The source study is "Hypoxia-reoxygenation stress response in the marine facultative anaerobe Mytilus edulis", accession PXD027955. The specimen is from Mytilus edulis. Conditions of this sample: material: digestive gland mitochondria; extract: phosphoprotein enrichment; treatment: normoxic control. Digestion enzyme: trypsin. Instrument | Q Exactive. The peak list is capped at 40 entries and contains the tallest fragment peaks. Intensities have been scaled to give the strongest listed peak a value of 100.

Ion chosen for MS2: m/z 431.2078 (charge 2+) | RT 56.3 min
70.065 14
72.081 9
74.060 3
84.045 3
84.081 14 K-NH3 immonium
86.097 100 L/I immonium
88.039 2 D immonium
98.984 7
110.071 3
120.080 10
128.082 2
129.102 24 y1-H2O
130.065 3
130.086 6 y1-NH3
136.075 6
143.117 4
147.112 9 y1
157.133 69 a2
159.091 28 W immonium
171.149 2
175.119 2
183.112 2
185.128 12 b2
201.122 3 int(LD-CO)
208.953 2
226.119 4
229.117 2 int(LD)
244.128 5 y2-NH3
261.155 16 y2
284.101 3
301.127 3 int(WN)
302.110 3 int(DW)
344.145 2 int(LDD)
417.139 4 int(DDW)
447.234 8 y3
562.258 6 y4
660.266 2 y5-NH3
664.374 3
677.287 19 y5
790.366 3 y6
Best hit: ALDDWNK
Confidence: 0.99
Molecular formula: C38H56N10O13
Precursor mass error: -2.1 ppm
Share of listed intensity explained: 81%
Protein match: Tetraspanin (MEDL_50794, A0A8S3TXL2)
Species: Mytilus edulis
Order taken from the database: none